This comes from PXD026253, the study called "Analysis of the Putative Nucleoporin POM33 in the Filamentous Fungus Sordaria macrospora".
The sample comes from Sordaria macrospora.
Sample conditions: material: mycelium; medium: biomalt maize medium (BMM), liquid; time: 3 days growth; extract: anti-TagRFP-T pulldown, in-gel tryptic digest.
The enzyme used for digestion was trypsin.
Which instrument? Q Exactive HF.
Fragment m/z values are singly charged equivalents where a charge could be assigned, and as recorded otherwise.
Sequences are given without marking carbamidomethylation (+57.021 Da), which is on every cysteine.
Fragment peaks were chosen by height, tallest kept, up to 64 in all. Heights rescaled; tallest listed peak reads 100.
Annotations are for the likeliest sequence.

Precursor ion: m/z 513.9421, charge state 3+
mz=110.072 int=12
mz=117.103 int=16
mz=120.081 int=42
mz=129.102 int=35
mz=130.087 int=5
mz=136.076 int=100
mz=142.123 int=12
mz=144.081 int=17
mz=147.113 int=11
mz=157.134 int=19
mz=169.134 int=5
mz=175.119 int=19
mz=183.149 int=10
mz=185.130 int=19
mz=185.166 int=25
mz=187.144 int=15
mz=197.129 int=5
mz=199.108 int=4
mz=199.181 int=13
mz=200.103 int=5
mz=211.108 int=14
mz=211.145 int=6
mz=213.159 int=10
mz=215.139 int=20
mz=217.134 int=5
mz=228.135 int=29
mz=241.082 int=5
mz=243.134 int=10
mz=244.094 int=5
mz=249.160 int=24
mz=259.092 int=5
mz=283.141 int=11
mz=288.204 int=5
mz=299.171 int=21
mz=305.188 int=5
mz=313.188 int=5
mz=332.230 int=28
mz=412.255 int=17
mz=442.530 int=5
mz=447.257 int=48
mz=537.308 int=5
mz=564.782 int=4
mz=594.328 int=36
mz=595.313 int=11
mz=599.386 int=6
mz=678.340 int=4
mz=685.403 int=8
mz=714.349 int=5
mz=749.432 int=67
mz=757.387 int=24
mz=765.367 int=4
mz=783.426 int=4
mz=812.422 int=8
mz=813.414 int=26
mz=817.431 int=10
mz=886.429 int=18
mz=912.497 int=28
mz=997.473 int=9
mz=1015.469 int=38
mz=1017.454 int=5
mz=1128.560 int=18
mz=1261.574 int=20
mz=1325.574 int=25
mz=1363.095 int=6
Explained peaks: 136.076 = immonium Y, 447.257 = y4, 120.081 = immonium F, 1015.469 = y8, 594.328 = y5, 129.102 = y1-H2O, 228.135 = b2, 332.230 = y3, 757.387 = y6, 299.171 = b3, 215.139 = internal IE-CO, 185.130 = internal AL, 157.134 = internal AL-CO, 1128.560 = y9, 886.429 = y7, 412.255 = b4, 211.108 = b2-NH3, 147.113 = y1, 243.134 = internal IE, 997.473 = y8-H2O, 259.092 = internal EE, 313.188 = internal QAL, 130.087 = y1-NH3, 200.103 = internal QA, 241.082 = internal EE-H2O, 564.782 = y9^2+, 783.426 = b7
Interpretation: VQALIEEYFN(deam)GKK
Probability correct: 0.99
Molecular formula: C71H110N16O22 | Precursor error: +4.2 ppm | Backbone bonds with an ion: 10 of 12 | Source protein: Endoplasmic reticulum chaperone BiP (SMACR_06157, A0A8S8ZYZ2) | Position in protein: 381-393